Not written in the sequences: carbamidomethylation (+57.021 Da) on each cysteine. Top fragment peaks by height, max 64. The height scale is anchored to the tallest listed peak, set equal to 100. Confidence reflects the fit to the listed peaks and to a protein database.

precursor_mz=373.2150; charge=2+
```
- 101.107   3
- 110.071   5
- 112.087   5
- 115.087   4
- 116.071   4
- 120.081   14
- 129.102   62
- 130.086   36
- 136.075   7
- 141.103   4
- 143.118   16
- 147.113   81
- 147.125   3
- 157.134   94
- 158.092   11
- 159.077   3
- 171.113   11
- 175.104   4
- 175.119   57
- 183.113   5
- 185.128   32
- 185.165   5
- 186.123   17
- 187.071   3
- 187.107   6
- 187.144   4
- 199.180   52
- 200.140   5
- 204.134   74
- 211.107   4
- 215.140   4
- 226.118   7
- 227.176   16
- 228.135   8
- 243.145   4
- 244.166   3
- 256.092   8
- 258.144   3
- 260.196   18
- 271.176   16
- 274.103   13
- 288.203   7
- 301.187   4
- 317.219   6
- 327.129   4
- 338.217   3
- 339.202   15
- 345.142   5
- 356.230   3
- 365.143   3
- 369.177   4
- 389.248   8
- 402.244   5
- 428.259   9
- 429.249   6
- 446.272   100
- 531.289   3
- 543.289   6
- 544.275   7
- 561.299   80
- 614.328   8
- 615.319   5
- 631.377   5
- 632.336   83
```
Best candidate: not identified

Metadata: Proteolysis was carried out with trypsin. Data were collected with HCD fragmentation on Q Exactive Plus.